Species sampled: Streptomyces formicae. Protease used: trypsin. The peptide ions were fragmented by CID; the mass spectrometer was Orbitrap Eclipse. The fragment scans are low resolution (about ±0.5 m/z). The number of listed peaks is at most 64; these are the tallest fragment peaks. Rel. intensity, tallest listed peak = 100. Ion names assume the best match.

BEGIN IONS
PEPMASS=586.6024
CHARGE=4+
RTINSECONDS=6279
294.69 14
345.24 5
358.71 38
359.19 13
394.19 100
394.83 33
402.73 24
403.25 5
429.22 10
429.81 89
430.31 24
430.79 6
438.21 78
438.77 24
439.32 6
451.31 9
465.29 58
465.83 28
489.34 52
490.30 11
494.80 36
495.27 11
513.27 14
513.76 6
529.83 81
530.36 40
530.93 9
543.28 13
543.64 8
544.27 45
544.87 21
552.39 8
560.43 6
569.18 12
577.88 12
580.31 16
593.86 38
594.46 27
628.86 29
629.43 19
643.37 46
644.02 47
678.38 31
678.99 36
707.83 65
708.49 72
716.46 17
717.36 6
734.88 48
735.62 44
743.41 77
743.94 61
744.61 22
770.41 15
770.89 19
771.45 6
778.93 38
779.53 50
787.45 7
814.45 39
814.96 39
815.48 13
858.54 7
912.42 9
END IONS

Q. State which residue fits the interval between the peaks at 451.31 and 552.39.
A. Between the peaks lies a gap of 101.08, matching threonine (T), for which the residue mass is 101.05.

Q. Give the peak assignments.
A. y3++ 345.24, y4++ 402.73, y1 451.31, b2 489.34, b2 isotope 490.30, b8++ 529.83, y13+++ 543.64, y2 552.39, a3 560.43, y8++ 593.86, b10++ 628.86, y9++ 643.37, b11++ 678.38, y10++ 707.83, b4 716.46, b4 isotope 717.36, b12++ 734.88, y11++ 743.41, y12++ 778.93, y13++ 814.96, b6 858.54

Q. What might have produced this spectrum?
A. (+304.21)-ALVQAAAEVVVLADHTK(+304.21)
Confidence: almost certain, 99%

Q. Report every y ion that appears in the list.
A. y1, y2, y3, y4, y8, y9, y10, y11, y12 and y13.

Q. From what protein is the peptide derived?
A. DeoR/GlpR transcriptional regulator (J4032_04950, A0ABY3WEF1), residues 195 to 211 (not unique: other genes encoding it, 1).

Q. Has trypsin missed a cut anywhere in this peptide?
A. The peptide contains none.